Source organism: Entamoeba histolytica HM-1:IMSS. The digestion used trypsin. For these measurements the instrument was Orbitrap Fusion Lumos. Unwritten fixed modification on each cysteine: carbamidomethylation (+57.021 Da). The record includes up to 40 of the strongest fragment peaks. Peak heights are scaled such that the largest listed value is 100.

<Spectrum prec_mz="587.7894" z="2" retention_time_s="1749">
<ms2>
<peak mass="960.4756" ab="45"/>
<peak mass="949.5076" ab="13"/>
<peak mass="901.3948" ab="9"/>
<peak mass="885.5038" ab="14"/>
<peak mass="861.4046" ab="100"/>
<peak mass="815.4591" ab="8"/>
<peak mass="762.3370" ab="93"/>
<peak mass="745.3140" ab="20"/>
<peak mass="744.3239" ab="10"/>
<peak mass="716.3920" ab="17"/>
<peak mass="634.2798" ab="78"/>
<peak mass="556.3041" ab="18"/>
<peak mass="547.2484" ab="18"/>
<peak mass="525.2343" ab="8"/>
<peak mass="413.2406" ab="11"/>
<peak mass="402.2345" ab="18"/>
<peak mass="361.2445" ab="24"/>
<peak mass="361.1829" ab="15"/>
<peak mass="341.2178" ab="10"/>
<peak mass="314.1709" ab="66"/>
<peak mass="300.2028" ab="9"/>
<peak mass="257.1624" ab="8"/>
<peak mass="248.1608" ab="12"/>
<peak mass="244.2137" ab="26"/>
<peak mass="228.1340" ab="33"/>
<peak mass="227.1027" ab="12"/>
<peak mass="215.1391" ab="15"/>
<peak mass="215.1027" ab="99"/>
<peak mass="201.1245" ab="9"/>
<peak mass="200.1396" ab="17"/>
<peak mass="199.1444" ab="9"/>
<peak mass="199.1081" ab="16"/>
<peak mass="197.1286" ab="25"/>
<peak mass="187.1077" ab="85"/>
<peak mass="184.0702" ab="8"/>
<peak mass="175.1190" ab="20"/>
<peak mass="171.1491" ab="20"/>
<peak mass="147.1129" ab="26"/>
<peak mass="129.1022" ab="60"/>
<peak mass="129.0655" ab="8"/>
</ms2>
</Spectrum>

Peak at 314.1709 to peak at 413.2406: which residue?
It works out to 99.0697, which fits valine (V) (residue mass 99.0684).

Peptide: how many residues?
11 residues in total.

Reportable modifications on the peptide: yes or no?
No, none to report.

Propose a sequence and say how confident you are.
DVVVQSGEGER
Match probability: 99%
Other possibilities: none close

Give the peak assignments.
175.1190 (y1), 361.1829 (y3), 547.2484 (y5), 634.2798 (y6), 762.3370 (y7), 861.4046 (y8), 960.4756 (y9), 215.1027 (b2), 314.1709 (b3), 413.2406 (b4), 744.3239 (y7-H2O), 745.3140 (y7-NH3), 187.1077 (a2), 171.1491 (int(VV-CO)), 199.1444 (int(VV)), 200.1396 (int(VQ-CO)), 228.1340 (int(VQ))